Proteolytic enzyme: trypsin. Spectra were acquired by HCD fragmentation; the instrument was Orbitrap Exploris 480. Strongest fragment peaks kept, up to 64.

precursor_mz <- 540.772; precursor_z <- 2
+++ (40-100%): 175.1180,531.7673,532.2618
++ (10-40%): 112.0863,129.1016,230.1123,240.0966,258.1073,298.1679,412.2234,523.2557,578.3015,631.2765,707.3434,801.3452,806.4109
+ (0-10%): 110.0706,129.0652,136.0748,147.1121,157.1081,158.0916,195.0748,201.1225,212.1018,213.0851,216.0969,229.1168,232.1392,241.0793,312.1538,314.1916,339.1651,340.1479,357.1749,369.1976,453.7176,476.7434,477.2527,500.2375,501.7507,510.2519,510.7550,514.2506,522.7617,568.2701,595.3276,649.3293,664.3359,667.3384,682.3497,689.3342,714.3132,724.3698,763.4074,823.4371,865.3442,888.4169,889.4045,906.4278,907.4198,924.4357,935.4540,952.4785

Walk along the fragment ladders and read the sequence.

The precursor, m/z 540.772 with charge state 2+, has neutral mass 1079.529 Da.

y series | from C-terminus | start H2O + H+ (19.018):
y1 175.1180: +156.1002 = R
y? 595.3276: +420.2096 = an unresolved gap
y? 724.3698: +129.0422 = E
y? 823.4371: +99.0673 = V
y? 952.4785: +129.0414 = E
From: last y ion; to: whole peptide (MH+); difference: 128.06 = Q

b ions: N-terminus first, starting mass one proton (1.007):
b2 258.1073: +257.1000 = a gap consistent with A + W, or E + Q
b3 357.1749: +99.0676 = V
b? 906.4278: +549.2529 = an unresolved gap
Going from the last b ion to the whole peptide (MH+ minus water): 156.10 = R

Putting the steps together: QEVE{420.2096}R. This is not a full sequence.

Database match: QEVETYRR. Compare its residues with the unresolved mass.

The gap of 420.2096 is TYR, calculated 420.212.
Total: 1079.536 Da calculated, 1079.529 Da from the precursor.

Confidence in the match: 0.99
Ion assignments: {"R-NH3 immonium": 112.0863, "Y immonium": 136.0748, "y1-H2O": 157.1081, "y1-NH3": 158.0916, "y1": 175.1180, "internal EV-CO": 201.1225, "internal EV": 229.1168, "a2": 230.1123, "b2-H2O": 240.0966, "b2-NH3": 241.0793, "b2": 258.1073, "y4 2+": 298.1679, "y2-NH3": 314.1916, "b3-H2O": 339.1651, "b3-NH3": 340.1479, "b3": 357.1749, "y6 2+": 412.2234, "b7 2+": 453.7176, "y7 2+": 476.7434, "y3-NH3": 477.2527, "prec-H2O 2+": 531.7673, "prec-NH3 2+": 532.2618, "y4-NH3": 578.3015, "y4": 595.3276, "y5-NH3": 707.3434, "y5": 724.3698, "y6-NH3": 806.4109, "y6": 823.4371, "b7-H2O": 888.4169, "b7-NH3": 889.4045, "b7": 906.4278, "y7-NH3": 935.4540, "y7": 952.4785}